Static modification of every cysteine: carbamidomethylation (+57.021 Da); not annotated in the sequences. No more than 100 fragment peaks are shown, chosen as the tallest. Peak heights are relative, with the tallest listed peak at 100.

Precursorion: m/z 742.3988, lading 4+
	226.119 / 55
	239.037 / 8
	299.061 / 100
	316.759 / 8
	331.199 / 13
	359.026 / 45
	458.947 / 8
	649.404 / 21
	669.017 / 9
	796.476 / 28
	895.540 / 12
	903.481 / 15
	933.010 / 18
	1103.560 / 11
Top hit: TSGIVTDKDSVPQIIDSDTVVFGGFKIK 60%
Peak labels:
649.40 y6
796.48 y7 +F
895.54 y8 +V
1103.56 b11

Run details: Sample: Nitrososphaera viennensis EN76. The sample: strain: EN76; material: cells; treatment: copper limitation (TETA chelator); time: 13 days; extract: TRIzol protein extract. enzyme=trypsin. MS used: Q Exactive Plus. The peak lists were processed by MaxQuant, which moves fragments of known charge to their 1+ m/z.